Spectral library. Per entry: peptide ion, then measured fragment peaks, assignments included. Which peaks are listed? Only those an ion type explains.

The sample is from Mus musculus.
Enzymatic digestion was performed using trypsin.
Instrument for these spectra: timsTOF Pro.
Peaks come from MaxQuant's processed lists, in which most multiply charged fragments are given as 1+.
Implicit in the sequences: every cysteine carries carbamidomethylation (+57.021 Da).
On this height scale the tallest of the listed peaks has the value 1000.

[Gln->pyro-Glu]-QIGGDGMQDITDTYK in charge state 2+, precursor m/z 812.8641
(287.098 205) int. GGDG
(339.160 103) b4
(411.221 125) y3
(454.196 385) b5
(511.212 850) b6
(526.240 87) y4
(627.297 665) y5
(740.381 144) y6
(855.406 1000) y7
(965.458 92) y8-18
(966.443 201) y8-17
(983.470 669) y8
(1096.496 114) y9-18
(1114.513 102) y9
(1171.540 124) y10
Estimated probability: 99%

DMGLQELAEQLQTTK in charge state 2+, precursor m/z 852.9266
(247.071 72) b2
(304.093 397) b3
(349.211 169) y3
(417.176 162) b4
(477.264 273) y4
(516.288 166) y9^2+
(528.222 76) b5-17
(545.234 114) b5
(590.342 146) y5
(635.835 75) y11-18^2+
(657.258 110) b6-17
(718.408 272) y6
(759.367 80) a7
(770.336 79) b7-17
(787.358 88) b7
(829.434 78) y7-18
(847.452 517) y7
(858.400 112) b8
(918.488 1000) y8
(1013.556 90) y9-18
(1031.573 458) y9
(1142.601 69) y10-18
(1160.616 383) y10
(1271.650 86) y11-17
(1288.676 368) y11
(1401.754 141) y12
Estimated probability: 99%

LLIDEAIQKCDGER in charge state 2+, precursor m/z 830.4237
(316.115 38) int. DEA
(471.242 64) int. LIDE
(476.213 34) y4
(618.219 48) y5-18
(655.363 32) b6
(717.347 149) y12^2+
(747.313 41) y6-17
(764.335 92) y6
(765.357 106) y13-17^2+
(773.884 117) y13^2+
(875.365 78) y7-17
(892.381 184) y7
(1005.478 124) y8
(1006.488 150) y8 M+1
(1076.515 67) y9
(1205.555 105) y10
(1659.837 1000) prec
Estimated probability: 99%

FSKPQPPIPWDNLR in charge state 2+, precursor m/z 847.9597
(313.184 12) int. SKP
(345.191 10) b3-18
(363.200 24) b3
(402.243 24) y3
(442.243 12) b4-18
(460.254 12) b4
(571.293 17) b5-17
(588.314 91) b5
(685.367 14) b6
(800.404 113) y6
(895.505 46) b8
(1107.594 367) y9
(1235.653 17) y10
(1315.679 17) y11-17
(1332.706 208) y11
(1460.799 97) y12
(1547.823 22) y13
(1694.901 1000) prec
Estimated probability: 99%